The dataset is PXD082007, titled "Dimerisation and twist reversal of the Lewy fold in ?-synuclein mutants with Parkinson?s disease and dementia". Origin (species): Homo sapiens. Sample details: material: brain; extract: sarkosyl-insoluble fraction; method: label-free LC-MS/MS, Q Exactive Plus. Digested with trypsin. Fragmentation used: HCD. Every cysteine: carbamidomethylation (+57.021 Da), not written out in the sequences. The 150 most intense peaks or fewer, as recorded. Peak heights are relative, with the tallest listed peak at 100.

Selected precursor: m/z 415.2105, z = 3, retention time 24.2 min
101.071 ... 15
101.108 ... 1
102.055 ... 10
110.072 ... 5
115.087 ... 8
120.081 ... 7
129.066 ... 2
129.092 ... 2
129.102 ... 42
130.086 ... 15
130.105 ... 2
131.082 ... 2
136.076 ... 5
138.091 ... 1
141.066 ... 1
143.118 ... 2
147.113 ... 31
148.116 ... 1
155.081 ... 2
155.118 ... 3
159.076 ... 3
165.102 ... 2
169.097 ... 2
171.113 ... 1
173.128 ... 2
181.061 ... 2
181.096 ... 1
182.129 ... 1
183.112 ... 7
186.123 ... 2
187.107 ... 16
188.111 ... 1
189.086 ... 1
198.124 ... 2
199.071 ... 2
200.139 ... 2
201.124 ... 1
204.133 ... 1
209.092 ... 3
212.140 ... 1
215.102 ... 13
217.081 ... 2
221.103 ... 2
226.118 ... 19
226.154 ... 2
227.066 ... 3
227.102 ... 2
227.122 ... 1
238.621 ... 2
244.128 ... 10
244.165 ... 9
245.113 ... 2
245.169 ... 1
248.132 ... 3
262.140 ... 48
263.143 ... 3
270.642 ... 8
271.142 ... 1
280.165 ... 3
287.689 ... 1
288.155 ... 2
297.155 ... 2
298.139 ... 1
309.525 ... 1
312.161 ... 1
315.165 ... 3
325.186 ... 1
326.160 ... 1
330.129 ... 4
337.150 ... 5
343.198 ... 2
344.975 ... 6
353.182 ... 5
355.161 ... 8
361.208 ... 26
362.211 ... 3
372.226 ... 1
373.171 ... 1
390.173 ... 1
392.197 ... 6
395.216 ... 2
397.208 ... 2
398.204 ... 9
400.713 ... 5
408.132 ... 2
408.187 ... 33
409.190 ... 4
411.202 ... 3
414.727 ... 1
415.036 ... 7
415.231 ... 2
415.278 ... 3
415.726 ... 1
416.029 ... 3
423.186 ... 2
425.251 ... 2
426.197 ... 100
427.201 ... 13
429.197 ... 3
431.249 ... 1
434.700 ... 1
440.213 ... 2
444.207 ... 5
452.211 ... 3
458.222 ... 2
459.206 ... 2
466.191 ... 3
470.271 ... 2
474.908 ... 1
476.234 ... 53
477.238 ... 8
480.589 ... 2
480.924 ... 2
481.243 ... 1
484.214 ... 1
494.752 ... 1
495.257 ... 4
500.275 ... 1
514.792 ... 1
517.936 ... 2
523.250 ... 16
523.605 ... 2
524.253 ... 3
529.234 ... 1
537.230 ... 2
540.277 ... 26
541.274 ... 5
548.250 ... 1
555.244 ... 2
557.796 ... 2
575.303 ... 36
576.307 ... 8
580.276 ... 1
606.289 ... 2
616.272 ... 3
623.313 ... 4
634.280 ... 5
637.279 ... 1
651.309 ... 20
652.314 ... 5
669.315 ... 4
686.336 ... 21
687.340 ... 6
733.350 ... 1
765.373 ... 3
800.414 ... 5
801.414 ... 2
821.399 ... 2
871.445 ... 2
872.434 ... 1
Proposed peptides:
- EDKAPQVDVDK	99%
Modified residues: none; Theoretical neutral mass: 1242.6092 Da; Intensity explained: 69%; Bonds covered: 8 of 10; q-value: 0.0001; From protein: Glycine--tRNA ligase (GARS1, P41250); Taxon: Homo sapiens; Precursor neutral mass: 1242.610 Da
Peak assignments: y1 (147.113), y2 (262.140), y3 (361.208), y4 (476.234), y4^2 (238.621), y5 (575.303), y5^2 (288.155), y7 (800.414), y7^2 (400.713), y8 (871.445), y9^2 (500.275), b3 (373.171), b4 (444.207), b6 (669.315), y1-H2O (129.102), y1-NH3 (130.086), y2-H2O (244.128), y2-NH3 (245.113), y3-H2O (343.198), y4-H2O (458.222), y4-NH3 (459.206), y6-NH3 (686.336), y7-NH3^2 (392.197), b2-H2O (227.066), b3-H2O (355.161), b4-H2O (426.197), b5-H2O (523.250), b6-H2O (651.309), b6-H2O^2 (326.160), a1 (102.055), a2 (217.081), AP internal (169.097), VD-CO internal (187.107), PQ-CO internal (198.124), KA internal (200.139), VD internal (215.102), PQ internal (226.118), APQ internal (297.155), DKA internal (315.165), PQV internal (325.186), DVD internal (330.129), KAPQ internal (425.251), VDVD internal (429.197), PQVD internal (440.213), Q immonium (101.071), K immonium (101.108), y1-H2O iso1 (130.105), y1 iso1 (148.116), VD-CO internal iso1 (188.111), y2 iso1 (263.143), y3 iso1 (362.211), b4-H2O iso1 (427.201), y4 iso1 (477.238), b5-H2O iso1 (524.253), y5 iso1 (576.307), b6-H2O iso1 (652.314), y6-NH3 iso1 (687.340), y7 iso1 (801.414)